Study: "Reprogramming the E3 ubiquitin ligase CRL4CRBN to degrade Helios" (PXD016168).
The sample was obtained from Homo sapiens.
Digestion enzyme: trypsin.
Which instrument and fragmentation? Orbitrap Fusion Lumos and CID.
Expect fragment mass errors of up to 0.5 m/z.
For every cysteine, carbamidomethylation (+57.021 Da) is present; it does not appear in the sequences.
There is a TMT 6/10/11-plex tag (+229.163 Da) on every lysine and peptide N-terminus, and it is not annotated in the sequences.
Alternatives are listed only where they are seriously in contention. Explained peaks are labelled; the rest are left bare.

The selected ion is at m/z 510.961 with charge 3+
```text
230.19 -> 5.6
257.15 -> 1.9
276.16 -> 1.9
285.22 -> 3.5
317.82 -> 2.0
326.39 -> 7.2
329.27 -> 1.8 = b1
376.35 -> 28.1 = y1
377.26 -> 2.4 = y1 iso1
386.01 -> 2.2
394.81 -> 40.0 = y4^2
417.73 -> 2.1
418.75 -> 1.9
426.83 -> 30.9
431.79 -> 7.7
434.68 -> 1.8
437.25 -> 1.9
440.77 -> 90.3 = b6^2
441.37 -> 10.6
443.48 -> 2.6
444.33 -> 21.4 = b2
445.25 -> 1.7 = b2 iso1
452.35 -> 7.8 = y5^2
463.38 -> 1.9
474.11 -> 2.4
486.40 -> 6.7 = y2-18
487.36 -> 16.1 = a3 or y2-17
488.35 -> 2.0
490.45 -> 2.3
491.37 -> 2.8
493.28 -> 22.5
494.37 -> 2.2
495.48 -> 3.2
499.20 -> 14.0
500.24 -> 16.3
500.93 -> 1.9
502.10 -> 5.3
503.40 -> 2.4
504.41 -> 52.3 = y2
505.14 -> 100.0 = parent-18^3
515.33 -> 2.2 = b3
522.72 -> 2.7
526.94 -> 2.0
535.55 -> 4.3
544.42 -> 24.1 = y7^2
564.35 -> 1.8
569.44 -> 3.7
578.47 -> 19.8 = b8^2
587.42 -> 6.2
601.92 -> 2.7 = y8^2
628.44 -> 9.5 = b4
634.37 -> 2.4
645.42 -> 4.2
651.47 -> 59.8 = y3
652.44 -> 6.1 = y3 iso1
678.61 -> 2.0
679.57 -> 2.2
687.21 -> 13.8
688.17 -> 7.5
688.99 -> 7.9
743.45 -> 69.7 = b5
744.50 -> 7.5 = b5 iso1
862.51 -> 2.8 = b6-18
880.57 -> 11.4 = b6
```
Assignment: VDALDHFQK [confident, 99%]
Formula: C64[13C]8H113N15[15N]2O19 | Cleavages seen: 8 of 8 | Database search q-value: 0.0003 | Species: Homo sapiens | Measured neutral mass: 1529.861 Da | Order not shown by the fragments: none